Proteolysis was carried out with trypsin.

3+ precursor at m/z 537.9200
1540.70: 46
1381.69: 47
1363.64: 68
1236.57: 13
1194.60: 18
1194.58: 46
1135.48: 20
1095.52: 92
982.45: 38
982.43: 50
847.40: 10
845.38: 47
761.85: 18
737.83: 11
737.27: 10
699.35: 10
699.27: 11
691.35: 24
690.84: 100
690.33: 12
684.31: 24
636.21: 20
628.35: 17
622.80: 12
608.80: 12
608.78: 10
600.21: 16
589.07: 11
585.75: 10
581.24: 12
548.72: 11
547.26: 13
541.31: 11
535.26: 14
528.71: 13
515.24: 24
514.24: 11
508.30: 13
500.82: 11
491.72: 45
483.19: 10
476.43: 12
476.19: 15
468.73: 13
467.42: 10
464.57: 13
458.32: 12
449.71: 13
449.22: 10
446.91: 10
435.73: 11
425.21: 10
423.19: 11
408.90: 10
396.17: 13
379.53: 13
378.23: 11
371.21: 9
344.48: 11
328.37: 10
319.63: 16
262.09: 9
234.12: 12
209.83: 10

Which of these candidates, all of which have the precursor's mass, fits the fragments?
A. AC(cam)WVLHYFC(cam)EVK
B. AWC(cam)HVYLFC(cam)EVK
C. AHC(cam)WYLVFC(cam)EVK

Final answer: A, AC(cam)WVLHYFC(cam)EVK.

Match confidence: 99%
Assigned peaks: y6^2 at 423.19; y7^2 at 491.72; y11^3 at 514.24; y4 at 535.26; internal YFC(cam)E at 600.21; y10^2 at 690.84; y11-H2O^2 at 761.85; y6 at 845.38; y7 at 982.45; y8 at 1095.52; y9 at 1194.60; y10-NH3 at 1363.64; y11 at 1540.70